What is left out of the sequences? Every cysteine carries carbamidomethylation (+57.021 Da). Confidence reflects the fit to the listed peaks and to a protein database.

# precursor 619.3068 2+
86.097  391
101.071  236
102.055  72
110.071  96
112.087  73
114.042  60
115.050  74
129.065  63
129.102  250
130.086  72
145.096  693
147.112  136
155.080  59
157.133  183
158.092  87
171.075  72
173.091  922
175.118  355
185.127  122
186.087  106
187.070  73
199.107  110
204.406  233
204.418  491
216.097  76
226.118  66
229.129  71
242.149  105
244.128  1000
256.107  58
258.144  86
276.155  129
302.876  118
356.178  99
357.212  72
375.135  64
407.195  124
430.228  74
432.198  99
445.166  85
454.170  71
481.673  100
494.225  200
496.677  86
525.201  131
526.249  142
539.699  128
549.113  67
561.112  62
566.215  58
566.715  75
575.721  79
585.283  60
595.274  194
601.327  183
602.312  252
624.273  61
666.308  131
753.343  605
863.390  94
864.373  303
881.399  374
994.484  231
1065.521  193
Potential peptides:
1) TAALQSATSMEK [almost certain, 99%]
Mods: none
Elemental formula: C50H88N14O20S
Precursor mass error: -2.4 ppm
Explained intensity: 64%
Backbone bonds with an ion: 10 of 11
Source protein: Dystrophin (Dmd, P11531)
Protein positions: 2062-2073
Protein's organism: Mus musculus
Fragment assignments: y1 147.112, y2 276.155, y3 407.195, y4 494.225, y5 595.274, y6 666.308, y7 753.343, y8 881.399, y9 994.484, y10 1065.521, b2 173.091, b3 244.128, b4 357.212, y1-18 129.102, y1-17 130.086, y2-18 258.144, y8-18 863.390, y8-17 864.373, y8-18^2 432.198, b2-18 155.080, b3-18 226.118, a2 145.096, int AL-28 157.133, int AL 185.127, int QS 216.097, int LQ 242.149, L/I immonium 86.097, Q immonium 101.071, E immonium 102.055

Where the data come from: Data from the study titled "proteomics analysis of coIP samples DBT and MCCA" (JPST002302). Taxonomy: Mus musculus. Sample conditions: genotype: wild type; treatment: anti-DBT antibody pull-down. The proteins had been digested by trypsin. MS/MS on Q Exactive, fragmentation by HCD.